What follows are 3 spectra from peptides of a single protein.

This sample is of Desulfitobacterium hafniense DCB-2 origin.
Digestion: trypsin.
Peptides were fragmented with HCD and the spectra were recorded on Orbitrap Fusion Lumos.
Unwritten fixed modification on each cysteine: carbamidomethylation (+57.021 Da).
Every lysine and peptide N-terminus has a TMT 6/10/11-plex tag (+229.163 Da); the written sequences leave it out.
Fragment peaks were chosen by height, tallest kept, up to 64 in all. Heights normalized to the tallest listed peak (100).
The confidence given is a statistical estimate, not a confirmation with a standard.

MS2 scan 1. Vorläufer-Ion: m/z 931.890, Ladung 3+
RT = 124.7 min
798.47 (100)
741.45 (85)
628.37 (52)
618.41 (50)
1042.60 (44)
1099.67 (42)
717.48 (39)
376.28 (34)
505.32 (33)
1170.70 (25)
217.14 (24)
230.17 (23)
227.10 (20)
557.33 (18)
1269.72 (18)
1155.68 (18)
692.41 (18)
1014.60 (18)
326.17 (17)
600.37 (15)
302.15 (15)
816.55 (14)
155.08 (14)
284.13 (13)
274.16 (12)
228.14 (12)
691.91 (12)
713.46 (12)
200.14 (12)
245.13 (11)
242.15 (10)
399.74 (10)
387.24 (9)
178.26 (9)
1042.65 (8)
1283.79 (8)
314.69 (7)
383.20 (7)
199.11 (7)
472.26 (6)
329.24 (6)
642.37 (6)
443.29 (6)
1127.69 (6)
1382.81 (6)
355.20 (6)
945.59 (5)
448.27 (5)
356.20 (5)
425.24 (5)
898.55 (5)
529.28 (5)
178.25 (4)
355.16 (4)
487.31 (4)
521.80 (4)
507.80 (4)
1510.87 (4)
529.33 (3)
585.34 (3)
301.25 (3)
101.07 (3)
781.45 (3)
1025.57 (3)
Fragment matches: 376.28 [y1 +K], 505.32 [y2 +E], 618.41 [y3 +L], 717.48 [y4 +V], 816.55 [y5 +V], 945.59 [y6 +E], 1099.67 [y8 +GP], 1170.70 [y9 +A], 1283.79 [y10 +L], 329.24 [b1 +V], 443.29 [b2 +N], 557.33 [b3 +N], 628.37 [b4 +A], 741.45 [b5 +L], 798.47 [b6 +G], 1042.60 [b8 +PF], 1155.68 [b9 +I], 1269.72 [b10 +N], 1382.81 [b11 +L], 1510.87 [b12 +Q], 487.31 [y2-H2O], 781.45 [b6-NH3], 1025.57 [b8-NH3], 301.25 [a1], 529.33 [a3], 600.37 [a4], 713.46 [a5], 1014.60 [a8], 1127.69 [a9], 155.08 [int GP], 199.11 [int PE-CO], 200.14 [int IN-CO], 217.14 [int PF-CO], 227.10 [int PE], 228.14 [int IN], 242.15 [int LQ], 245.13 [int PF], 284.13 [int GPE], 302.15 [int GPF], 326.17 [int PEV], 355.16 [int AGPE], 356.20 [int NLQ], 383.20 [int GPEV], 425.24 [int PEVV], 472.26 [int PFIN], 585.34 [int PFINL], 101.07 [Imm-Q], 230.17 [whole tag]
Proposed peptide: VNNALGPFINLQLAGPEVVLEK (99%)

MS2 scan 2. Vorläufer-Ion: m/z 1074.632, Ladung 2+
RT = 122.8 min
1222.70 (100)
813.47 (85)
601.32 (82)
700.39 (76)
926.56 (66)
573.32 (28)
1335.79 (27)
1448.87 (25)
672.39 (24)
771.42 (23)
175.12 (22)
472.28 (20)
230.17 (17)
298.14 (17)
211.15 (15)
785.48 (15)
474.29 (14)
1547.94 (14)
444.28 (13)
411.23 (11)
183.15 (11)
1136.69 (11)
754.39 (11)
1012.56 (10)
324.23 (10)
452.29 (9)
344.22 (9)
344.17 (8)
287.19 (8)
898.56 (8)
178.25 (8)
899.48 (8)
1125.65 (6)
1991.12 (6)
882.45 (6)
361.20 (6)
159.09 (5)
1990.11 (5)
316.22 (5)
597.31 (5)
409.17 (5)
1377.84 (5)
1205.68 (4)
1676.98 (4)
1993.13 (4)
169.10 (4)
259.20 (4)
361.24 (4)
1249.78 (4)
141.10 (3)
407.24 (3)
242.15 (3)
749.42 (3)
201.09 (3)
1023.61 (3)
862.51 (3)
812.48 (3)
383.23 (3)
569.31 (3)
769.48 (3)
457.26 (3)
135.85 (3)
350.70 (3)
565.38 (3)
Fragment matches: 175.12 [y1 +R], 361.20 [y2 +W], 474.29 [y3 +L], 771.42 [y6 +PAE], 899.48 [y7 +Q], 1012.56 [y8 +I], 1125.65 [y9 +I], 1222.70 [y10 +P], 1335.79 [y11 +L], 1448.87 [y12 +L], 1547.94 [y13 +V], 1676.98 [y14 +E], 287.19 [b1 +G], 344.22 [b2 +G], 472.28 [b3 +Q], 601.32 [b4 +E], 700.39 [b5 +V], 813.47 [b6 +L], 926.56 [b7 +L], 1023.61 [b8 +P], 1136.69 [b9 +I], 1249.78 [b10 +I], 1377.84 [b11 +Q], 344.17 [y2-NH3], 457.26 [y3-NH3], 754.39 [y6-NH3], 882.45 [y7-NH3], 1205.68 [y10-NH3], 259.20 [a1], 316.22 [a2], 444.28 [a3], 573.32 [a4], 672.39 [a5], 785.48 [a6], 898.56 [a7], 141.10 [int PA-CO], 169.10 [int PA], 183.15 [int LP-CO], 201.09 [int AE], 211.15 [int LP], 242.15 [int IQ], 298.14 [int PAE], 324.23 [int LLP], 411.23 [int PAEL], 452.29 [int PIIQ], 597.31 [int PAELW], 159.09 [Imm-W], 230.17 [whole tag]
Proposed peptide: GGQEVLLPIIQPAELWR (99%)

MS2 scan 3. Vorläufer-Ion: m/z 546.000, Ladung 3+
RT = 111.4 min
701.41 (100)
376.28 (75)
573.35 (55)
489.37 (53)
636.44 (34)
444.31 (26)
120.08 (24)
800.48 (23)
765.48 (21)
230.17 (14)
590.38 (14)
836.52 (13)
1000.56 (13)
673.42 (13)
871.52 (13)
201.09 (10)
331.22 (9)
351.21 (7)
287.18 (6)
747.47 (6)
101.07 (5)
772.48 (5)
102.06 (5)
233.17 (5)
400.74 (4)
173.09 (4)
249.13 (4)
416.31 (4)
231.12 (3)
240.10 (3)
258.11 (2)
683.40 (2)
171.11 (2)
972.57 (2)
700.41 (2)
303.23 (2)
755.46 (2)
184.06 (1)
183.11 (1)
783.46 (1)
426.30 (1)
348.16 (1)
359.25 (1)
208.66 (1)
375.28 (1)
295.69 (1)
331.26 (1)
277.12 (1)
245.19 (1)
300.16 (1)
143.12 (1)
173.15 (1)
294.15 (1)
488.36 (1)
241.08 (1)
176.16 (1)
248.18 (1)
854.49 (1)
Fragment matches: 376.28 [y1 +K], 489.37 [y2 +L], 245.19 [y2^2], 636.44 [y3 +F], 765.48 [y4 +E], 836.52 [y5 +A], 331.22 [b1 +T], 444.31 [b2 +I], 573.35 [b3 +E], 701.41 [b4 +Q], 800.48 [b5 +V], 871.52 [b6 +A], 1000.56 [b7 +E], 359.25 [y1-NH3], 747.47 [y4-H2O], 426.30 [b2-H2O], 683.40 [b4-H2O], 783.46 [b5-NH3], 854.49 [b6-NH3], 303.23 [a1], 416.31 [a2], 673.42 [a4], 772.48 [a5], 972.57 [a7], 143.12 [int VA-CO], 171.11 [int VA], 173.09 [int AE-CO], 201.09 [int AE], 240.10 [int EQ-H2O], 249.13 [int EF-CO], 258.11 [int EQ], 277.12 [int EF], 300.16 [int VAE], 348.16 [int AEF], 101.07 [Imm-Q], 102.06 [Imm-E], 120.08 [Imm-F], 230.17 [whole tag]
Proposed peptide: TIEQVAEFLK (99%)

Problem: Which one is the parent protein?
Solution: Proline--tRNA ligase (proS, B8FR28).

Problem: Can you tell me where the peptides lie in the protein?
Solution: GGQEVLLPIIQPAELWR (65-81), TIEQVAEFLK (263-272), VNNALGPFINLQLAGPEVVLEK (306-327).

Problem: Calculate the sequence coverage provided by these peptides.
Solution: Covered: 49 of 575 residues = 9%.